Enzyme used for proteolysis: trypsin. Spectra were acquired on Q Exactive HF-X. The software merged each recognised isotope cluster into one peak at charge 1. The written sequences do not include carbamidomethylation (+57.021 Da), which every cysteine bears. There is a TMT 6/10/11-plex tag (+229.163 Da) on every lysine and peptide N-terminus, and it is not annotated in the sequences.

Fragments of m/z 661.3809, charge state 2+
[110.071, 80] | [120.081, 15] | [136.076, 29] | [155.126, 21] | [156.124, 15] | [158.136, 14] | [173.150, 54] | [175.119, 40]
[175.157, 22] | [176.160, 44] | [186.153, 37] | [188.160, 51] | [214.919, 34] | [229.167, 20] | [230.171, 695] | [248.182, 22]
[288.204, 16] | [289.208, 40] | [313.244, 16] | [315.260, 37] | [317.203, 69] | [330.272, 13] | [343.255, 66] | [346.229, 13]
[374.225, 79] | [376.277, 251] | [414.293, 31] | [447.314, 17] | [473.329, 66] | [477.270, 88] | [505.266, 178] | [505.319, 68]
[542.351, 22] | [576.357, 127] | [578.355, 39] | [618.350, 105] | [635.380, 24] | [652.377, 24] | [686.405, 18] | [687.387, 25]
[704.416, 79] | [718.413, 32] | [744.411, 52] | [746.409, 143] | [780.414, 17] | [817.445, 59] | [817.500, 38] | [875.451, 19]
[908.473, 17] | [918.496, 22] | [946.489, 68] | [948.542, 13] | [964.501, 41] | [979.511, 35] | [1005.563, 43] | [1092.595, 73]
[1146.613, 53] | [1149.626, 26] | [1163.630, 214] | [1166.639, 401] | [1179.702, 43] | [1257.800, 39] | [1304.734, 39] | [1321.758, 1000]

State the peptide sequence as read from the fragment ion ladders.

The precursor at m/z 661.3809, charge 2+, has a neutral mass of 1320.747 Da.

From the C-terminus, the y series, with water plus one proton (19.018) as its origin:
y1 376.277: +357.259 = K(+229.16)
y2 505.319: +129.042 = E
y3 576.357: +71.038 = A
y4 704.416: +128.059 = Q
y5 817.500: +113.084 = L/I
y6 948.542: +131.042 = M
y7 1005.563: +57.021 = G
The last y ion falls 316.19 short of MH+, which corresponds to S with the terminal +229.16

Starting from a proton (1.007), the b series reads from the N-terminus:
b1 317.203: +316.196 = S with the terminal +229.16
b2 374.225: +57.022 = G
b3 505.266: +131.041 = M
b4 618.350: +113.084 = L/I
b5 746.409: +128.059 = Q
b6 817.445: +71.036 = A
b7 946.489: +129.044 = E
Remaining mass between the last b ion and MH+ - H2O: 357.25 = K(+229.16)

The peptide that matches is SGMLQAEK, with a calculated mass of 1320.748 Da. Caveat: nothing in these steps tells L from I.

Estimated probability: 99%
Fragment ions: 376.277 is y1; 505.319 is y2; 576.357 is y3; 704.416 is y4; 817.500 is y5; 948.542 is y6; 1005.563 is y7; 317.203 is b1; 374.225 is b2; 505.266 is b3; 618.350 is b4; 746.409 is b5; 817.445 is b6; 946.489 is b7; 686.405 is y4-18; 687.387 is y4-17; 289.208 is a1; 346.229 is a2; 477.270 is a3; 718.413 is a5; 918.496 is a7; 652.377 is precursor-18^2+; 1321.758 is precursor; 230.171 is whole tag